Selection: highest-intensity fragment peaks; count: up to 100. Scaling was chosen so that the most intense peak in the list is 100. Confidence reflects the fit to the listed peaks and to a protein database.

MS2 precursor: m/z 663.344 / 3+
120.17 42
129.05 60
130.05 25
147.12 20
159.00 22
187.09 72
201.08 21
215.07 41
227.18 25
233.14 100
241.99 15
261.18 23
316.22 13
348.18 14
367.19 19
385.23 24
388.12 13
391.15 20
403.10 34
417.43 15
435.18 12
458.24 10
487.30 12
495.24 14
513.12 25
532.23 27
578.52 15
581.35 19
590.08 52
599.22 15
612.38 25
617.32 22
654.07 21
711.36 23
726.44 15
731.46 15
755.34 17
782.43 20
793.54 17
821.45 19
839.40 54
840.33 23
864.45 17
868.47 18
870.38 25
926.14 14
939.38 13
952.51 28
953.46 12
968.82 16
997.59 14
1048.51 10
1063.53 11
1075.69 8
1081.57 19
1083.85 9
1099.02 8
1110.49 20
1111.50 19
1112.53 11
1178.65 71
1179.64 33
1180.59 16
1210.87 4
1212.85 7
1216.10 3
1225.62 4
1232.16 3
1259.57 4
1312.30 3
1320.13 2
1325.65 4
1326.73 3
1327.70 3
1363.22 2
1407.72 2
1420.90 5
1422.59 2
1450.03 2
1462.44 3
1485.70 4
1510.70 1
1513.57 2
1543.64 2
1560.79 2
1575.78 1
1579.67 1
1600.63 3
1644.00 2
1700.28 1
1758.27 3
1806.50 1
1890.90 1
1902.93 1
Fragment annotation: 147.12 [y1], 385.23 [y3], 513.12 [y4], 612.38 [y5], 711.36 [y6], 782.43 [y7], 839.40 [y8], 952.51 [y9], 1081.57 [y10], 1178.65 [y11], 590.08 [y11^2], 1325.65 [y12], 864.45 [y16^2], 261.18 [b2], 348.18 [b3], 129.05 [y1-H2O], 367.19 [y3-H2O], 495.24 [y4-H2O], 1063.53 [y10-H2O], 532.23 [y10-H2O^2], 1259.57 [b12-H2O], 793.54 [b15-H2O^2], 233.14 [a2], 120.17 [F immonium], 840.33 [y8 M+1], 953.46 [y9 M+1], 1179.64 [y11 M+1], 1326.73 [y12 M+1]
Ranked matches:
1) LFSAEDFPELGAVVQHTK (0.99)
Modified residues: none
Share of listed intensity explained: 50%
Bonds covered: 13 of 17
Protein's organism: Xenopus laevis
Order taken from the database: L1-F2, A4-D6, H16-T17

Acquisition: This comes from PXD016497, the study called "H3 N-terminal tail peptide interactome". The specimen is from Xenopus laevis. Sample details: material: egg extract; extract: biotinylated H3.3 N-terminal tail peptide pull-down, streptavidin beads. Digestion of the proteins employed trypsin. How were the spectra acquired? On Orbitrap Fusion, using HCD. MS2 resolution: low (0.5 m/z tolerance).